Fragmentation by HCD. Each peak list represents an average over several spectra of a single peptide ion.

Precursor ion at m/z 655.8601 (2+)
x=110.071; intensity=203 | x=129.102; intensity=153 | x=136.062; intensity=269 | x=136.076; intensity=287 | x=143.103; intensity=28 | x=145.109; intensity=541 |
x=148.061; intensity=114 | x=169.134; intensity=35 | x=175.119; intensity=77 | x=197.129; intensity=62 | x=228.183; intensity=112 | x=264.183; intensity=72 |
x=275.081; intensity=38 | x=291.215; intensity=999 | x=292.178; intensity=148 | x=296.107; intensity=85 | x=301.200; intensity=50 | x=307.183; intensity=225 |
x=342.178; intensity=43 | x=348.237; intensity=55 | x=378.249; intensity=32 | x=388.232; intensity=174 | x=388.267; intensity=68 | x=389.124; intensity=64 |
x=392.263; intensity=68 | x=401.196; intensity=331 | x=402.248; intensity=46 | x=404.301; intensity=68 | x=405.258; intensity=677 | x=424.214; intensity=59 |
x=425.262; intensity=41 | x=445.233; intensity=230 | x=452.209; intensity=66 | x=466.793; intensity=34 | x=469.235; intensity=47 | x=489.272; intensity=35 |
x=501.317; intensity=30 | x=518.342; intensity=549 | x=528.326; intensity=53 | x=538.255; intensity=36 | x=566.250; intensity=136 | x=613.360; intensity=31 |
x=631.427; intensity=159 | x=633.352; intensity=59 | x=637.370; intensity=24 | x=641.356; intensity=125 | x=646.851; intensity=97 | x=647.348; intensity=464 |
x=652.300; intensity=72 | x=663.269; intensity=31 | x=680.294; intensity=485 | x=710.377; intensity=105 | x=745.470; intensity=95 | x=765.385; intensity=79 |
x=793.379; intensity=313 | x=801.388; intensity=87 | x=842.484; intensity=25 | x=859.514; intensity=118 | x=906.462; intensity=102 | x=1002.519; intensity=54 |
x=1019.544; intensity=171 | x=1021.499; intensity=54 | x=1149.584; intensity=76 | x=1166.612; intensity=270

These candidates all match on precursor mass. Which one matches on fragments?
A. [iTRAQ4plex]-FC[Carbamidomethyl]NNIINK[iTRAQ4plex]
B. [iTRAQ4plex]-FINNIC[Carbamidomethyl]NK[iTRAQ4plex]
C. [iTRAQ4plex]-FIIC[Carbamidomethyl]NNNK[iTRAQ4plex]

Option: A; peptide: [iTRAQ4plex]-FC[Carbamidomethyl]NNIINK[iTRAQ4plex]. Match counts for b and y ions: 13 for A, 6 for B and 8 for C.

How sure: secure
Identified fragments:
tag ion	145.109
a1	264.183
C[Carbamidomethyl]N internal	275.081
y1	291.215
b1	292.178
NNI internal	342.178
y2-17	388.232
C[Carbamidomethyl]NN internal	389.124
y2	405.258
a2	424.214
b2	452.209
y3-17	501.317
y3	518.342
a3	538.255
b3	566.250
y4	631.427
prec-18^2	646.851
prec-17^2	647.348
a4	652.300
b4-17	663.269
b4	680.294
y5	745.470
a5	765.385
b5	793.379
y6-17	842.484
y6	859.514
b6	906.462
y7	1019.544